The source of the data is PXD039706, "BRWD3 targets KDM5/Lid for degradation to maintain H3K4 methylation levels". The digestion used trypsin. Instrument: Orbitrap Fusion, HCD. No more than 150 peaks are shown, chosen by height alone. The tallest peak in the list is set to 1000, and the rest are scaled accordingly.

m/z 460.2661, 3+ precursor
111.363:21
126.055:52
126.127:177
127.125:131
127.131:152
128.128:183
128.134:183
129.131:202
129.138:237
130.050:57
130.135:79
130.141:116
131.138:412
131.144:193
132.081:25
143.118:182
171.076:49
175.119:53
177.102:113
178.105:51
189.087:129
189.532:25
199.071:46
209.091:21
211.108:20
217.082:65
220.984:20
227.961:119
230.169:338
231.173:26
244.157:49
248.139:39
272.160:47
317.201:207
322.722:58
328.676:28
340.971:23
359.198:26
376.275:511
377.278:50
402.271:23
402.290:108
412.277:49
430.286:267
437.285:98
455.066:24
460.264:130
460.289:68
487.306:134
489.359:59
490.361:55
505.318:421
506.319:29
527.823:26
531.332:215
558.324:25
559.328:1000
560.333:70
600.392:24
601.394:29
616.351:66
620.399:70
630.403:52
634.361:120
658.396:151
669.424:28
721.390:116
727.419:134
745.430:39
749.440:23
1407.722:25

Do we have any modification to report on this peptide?
Yes, it bears a TMT 6/10/11-plex tag on the N-terminus and a TMT 6/10/11-plex tag on K8.

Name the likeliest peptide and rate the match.
[+229.1629]-SLEVSEEK[+229.1629], probability 99%

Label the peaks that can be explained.
| m/z | ion |
|---|---|
| 126.127 | tag reporter |
| 127.125 | tag reporter |
| 127.131 | tag reporter |
| 128.128 | tag reporter |
| 128.134 | tag reporter |
| 129.131 | tag reporter |
| 129.138 | tag reporter |
| 130.135 | tag reporter |
| 130.141 | tag reporter |
| 131.138 | tag reporter |
| 131.144 | tag reporter |
| 189.087 | SE-CO internal |
| 199.071 | SE-H2O internal |
| 217.082 | SE internal |
| 230.169 | tag ion |
| 231.173 | tag ion+i |
| 244.157 | y_2-H2O^2 |
| 317.201 | b_1 |
| 376.275 | y_1 |
| 377.278 | y_1+i |
| 402.290 | a_2 |
| 412.277 | b_2-H2O |
| 430.286 | b_2 |
| 460.264 | precursor^3 |
| 487.306 | y_2-H2O |
| 505.318 | y_2 |
| 506.319 | y_2+i |
| 531.332 | a_3 |
| 559.328 | b_3 |
| 560.333 | b_3+i |
| 616.351 | y_3-H2O |
| 630.403 | a_4 |
| 634.361 | y_3 |
| 658.396 | b_4 |
| 721.390 | y_4 |
| 727.419 | b_5-H2O |
| 745.430 | b_5 |

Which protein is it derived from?
Tropomyosin-2 (Tm2, P09491), residues 206 to 213 (not unique: other genes encoding it, 4).

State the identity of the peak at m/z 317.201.
m/z 317.201 = b_1; the first residue (S), charge 1+.

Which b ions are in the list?
b1, b2, b3, b4 and b5.

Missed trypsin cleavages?
There are none.